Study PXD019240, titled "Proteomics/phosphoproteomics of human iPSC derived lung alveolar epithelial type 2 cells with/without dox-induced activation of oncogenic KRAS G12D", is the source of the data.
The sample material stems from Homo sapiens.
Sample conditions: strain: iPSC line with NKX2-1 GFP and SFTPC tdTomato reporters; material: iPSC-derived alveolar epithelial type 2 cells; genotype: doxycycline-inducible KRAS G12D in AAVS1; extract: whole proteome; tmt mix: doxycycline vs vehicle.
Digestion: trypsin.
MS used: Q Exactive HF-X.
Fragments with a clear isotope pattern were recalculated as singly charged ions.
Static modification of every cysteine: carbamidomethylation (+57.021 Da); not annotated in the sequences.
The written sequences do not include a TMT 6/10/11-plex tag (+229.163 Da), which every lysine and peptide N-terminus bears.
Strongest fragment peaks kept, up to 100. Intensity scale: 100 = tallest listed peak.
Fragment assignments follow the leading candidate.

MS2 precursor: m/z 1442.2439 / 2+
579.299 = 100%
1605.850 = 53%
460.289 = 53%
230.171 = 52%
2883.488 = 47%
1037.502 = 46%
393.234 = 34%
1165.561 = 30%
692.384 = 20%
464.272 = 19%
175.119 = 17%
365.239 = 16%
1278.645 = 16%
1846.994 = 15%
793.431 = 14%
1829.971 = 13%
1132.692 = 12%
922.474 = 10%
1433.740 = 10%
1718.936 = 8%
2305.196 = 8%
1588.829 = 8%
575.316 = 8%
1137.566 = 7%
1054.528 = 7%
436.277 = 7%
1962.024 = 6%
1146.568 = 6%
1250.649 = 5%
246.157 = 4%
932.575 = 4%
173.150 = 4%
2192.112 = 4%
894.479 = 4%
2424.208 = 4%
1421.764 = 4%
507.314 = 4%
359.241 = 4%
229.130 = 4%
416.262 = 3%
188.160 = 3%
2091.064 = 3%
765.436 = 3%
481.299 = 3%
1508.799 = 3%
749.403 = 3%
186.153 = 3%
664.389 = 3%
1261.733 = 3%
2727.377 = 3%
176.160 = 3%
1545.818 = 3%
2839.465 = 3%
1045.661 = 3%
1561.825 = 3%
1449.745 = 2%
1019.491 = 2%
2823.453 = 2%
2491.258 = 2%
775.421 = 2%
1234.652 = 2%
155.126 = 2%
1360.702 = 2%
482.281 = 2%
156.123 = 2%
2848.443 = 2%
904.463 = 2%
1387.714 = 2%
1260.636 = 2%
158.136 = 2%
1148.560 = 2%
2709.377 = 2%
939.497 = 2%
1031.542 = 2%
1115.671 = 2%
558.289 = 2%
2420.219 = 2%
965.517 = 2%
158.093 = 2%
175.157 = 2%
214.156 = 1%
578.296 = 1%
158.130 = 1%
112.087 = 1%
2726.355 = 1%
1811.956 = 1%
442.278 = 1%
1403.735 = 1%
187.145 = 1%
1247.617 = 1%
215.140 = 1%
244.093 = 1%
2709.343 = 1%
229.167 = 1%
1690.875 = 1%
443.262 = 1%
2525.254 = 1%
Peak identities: 175.12: y1; 246.16: y2; 359.24: y3; 460.29: y4; 575.32: y5; 932.58: y6; 1045.66: y7; 1132.69: y8; 1261.73: y9; 1421.76: y10; 1508.80: y11; 1605.85: y12; 1718.94: y13; 1846.99: y14; 1962.02: y15; 2091.06: y16; 2192.11: y17; 2305.20: y18; 2420.22: y19; 2491.26: y20; 393.23: b1; 464.27: b2; 579.30: b3; 692.38: b4; 793.43: b5; 922.47: b6; 1037.50: b7; 1165.56: b8; 1278.65: b9; 2424.21: b17; 2525.25: b18; 2709.38: b20; 158.09: y1-17; 229.13: y2-17; 442.28: y4-18; 443.26: y4-17; 558.29: y5-17; 1115.67: y8-17; 1588.83: y12-17; 1829.97: y14-17; 775.42: b5-18; 904.46: b6-18; 1019.49: b7-18; 1260.64: b9-18; 365.24: a1; 436.28: a2; 664.39: a4; 765.44: a5; 894.48: a6; 1137.57: a8; 1250.65: a9; 1433.74: precursor-17^2; 2883.49: precursor; 187.15: int LT-28; 215.14: int LT; 244.09: int DQ; 112.09: R-17 immonium; 230.17: intact tag
Hits:
#1 YADLTEDQLPSCESLKDTIAR: 0.99
Formula: C118[13C]8H205N29[15N]2O43S
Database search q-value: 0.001
Source protein: Phosphoglycerate mutase 1 (PGAM1, P18669)
Residues: 142-162
Protein's organism: Homo sapiens
Precursor neutral mass: 2882.473 Da
Order not shown by the fragments: none